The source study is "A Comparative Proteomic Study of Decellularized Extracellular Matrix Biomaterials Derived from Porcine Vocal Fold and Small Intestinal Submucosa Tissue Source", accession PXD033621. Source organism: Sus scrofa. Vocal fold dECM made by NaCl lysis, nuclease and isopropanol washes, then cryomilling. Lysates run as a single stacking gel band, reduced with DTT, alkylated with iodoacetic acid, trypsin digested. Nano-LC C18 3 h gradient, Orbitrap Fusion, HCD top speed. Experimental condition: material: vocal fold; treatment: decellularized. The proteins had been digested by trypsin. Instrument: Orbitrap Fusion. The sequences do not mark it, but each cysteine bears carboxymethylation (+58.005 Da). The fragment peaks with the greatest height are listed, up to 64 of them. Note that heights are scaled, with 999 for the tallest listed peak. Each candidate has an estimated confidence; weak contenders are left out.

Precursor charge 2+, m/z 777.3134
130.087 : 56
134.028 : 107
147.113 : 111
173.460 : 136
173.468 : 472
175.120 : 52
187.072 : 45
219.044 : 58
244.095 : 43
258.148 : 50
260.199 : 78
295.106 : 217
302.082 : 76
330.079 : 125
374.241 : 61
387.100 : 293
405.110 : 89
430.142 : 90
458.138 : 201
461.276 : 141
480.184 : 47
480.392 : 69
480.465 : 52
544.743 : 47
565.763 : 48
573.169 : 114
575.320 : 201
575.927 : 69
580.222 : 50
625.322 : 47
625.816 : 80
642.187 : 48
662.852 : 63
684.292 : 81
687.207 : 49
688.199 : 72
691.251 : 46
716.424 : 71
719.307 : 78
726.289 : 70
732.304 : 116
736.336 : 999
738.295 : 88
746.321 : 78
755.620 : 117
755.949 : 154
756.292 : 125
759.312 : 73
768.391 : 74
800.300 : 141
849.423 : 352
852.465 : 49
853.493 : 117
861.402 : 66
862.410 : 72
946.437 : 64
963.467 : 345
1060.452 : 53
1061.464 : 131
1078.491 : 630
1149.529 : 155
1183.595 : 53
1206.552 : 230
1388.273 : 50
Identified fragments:
| m/z | ion |
|---|---|
| 147.113 | y1 +K |
| 260.199 | y2 +L |
| 374.241 | y3 +N |
| 461.276 | y4 +S |
| 575.320 | y5 +N |
| 736.336 | y6 +C |
| 849.423 | y7 +I |
| 963.467 | y8 +N |
| 1078.491 | y9 +D |
| 1149.529 | y10 +A |
| 1206.552 | y11 +G |
| 684.292 | y12^2 +C |
| 187.072 | b2 +EG |
| 405.110 | b4 +CG |
| 130.087 | y1-NH3 |
| 719.307 | y6-NH3 |
| 946.437 | y8-NH3 |
| 1061.464 | y9-NH3 |
| 330.079 | b3-H2O |
| 387.100 | b4-H2O |
| 458.138 | b5-H2O |
| 573.169 | b6-H2O |
| 687.207 | b7-H2O |
| 688.199 | b7-NH3 |
| 800.300 | b8-H2O |
| 219.044 | int(GC) |
| 244.095 | int(GAD) |
Best match: EGCGADNICNSNLK [99%]
Modified residues: only the fixed ones
Error: -0.7 ppm
Share of listed intensity explained: 60%
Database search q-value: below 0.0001
Precursor neutral mass: 1552.612 Da
Order not fixed by the main ion series: E1-G2